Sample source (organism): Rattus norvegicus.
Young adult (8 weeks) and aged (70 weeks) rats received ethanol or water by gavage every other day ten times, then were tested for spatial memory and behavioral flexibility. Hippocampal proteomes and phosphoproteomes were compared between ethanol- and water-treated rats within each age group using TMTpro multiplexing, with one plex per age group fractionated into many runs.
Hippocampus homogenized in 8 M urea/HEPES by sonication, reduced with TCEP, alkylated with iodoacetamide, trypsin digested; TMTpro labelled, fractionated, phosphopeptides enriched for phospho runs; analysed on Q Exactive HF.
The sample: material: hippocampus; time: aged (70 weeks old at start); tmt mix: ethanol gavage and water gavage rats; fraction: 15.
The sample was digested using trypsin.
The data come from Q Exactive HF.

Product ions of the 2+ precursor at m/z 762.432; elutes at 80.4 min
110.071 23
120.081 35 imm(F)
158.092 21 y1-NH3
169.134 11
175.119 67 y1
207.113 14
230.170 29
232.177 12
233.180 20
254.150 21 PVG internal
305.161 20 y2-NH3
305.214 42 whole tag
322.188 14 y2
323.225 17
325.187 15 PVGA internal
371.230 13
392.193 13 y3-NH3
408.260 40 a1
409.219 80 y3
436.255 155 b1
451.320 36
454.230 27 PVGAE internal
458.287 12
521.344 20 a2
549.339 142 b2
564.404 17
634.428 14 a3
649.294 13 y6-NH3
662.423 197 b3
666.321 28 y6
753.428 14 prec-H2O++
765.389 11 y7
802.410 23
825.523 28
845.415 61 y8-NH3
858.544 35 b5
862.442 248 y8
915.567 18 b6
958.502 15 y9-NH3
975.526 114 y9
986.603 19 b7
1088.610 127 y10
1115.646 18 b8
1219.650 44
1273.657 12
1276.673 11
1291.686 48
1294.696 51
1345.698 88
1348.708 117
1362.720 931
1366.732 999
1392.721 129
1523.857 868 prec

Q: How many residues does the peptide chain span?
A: 11 amino acid residues.

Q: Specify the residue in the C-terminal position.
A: R = arginine.

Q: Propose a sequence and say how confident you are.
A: {"(+304.21)-MILPVGAESFR": "99%"}

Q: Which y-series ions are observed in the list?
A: y1, y2, y3, y6, y7, y8, y9 and y10.

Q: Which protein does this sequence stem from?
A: Gamma-enolase (Eno2, P07323), residues 169 to 179.